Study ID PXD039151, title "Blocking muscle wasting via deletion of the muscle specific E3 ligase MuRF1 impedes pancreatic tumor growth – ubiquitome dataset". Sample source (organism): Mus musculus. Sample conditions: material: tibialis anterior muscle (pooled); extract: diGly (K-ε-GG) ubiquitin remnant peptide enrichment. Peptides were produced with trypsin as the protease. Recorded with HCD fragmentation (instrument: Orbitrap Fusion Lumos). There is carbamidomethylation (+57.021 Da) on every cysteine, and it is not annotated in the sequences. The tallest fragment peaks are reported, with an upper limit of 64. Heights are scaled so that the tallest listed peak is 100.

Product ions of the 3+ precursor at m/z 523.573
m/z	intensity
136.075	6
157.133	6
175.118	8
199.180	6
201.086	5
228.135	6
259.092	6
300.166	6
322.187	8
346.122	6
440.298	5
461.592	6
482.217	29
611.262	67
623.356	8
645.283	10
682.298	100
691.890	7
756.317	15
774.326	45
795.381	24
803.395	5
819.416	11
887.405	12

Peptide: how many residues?
Its length is 12 residues.

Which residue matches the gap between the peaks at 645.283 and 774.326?
Spacing 129.043 -> glutamate (E), residue mass 129.043.

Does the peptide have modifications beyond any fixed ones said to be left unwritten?
Yes, the peptide has a diglycine remnant of ubiquitin on K2.

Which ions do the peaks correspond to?
175.118 -> y1; 322.187 -> y2; 482.217 -> y3; 611.262 -> y4; 682.298 -> y5; 795.381 -> y6; 300.166 -> b2; 645.283 -> b5; 774.326 -> b6; 887.405 -> b7; 756.317 -> b6-H2O; 201.086 -> internal-AE; 259.092 -> internal-EE; 346.122 -> internal-SEE

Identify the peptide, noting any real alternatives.
GK(gg)SEEELAECFR 99%

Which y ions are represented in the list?
y1, y2, y3, y4, y5 and y6.

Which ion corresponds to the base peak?
The ion y5 gives the peak at m/z 682.298; it corresponds to the last 5 residues (AECFR), charge 1+.